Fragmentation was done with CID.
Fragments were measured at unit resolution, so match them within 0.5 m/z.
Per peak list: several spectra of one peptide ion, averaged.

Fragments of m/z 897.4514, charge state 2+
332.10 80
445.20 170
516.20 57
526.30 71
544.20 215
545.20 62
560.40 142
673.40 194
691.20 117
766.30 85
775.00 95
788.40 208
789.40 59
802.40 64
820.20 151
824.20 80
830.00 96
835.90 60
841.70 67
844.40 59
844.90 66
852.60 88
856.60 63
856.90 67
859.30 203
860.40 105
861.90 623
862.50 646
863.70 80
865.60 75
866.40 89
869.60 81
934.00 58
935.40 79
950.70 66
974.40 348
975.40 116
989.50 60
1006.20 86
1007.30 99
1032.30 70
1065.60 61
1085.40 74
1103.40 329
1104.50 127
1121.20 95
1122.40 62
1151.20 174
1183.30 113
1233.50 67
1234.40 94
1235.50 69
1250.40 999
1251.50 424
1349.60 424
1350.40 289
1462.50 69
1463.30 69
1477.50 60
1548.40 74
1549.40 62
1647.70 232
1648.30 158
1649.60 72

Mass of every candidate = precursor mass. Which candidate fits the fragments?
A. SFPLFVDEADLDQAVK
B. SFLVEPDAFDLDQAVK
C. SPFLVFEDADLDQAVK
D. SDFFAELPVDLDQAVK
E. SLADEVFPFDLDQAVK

C, i.e. SPFLVFEDADLDQAVK.

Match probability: 99%
What each peak is: 560.40 y5, 673.40 y6, 788.40 y7, 859.30 y8, 974.40 y9, 1103.40 y10, 1250.40 y11, 1349.60 y12, 332.10 b3, 544.20 b5, 691.20 b6, 820.20 b7, 935.40 b8, 1234.40 b11, 1477.50 b13, 1647.70 b15, 1085.40 y10-H2O, 1233.50 y11-NH3, 844.90 y15-H2O++, 526.30 b5-H2O, 802.40 b7-H2O, 516.20 a5, 445.20 b4 or y4, 545.20 b5 iso1, 789.40 y7 iso1, 860.40 y8 iso1, 975.40 y9 iso1, 1104.50 y10 iso1, 1235.50 b11 iso1, 1251.50 y11 iso1, 1350.40 y12 iso1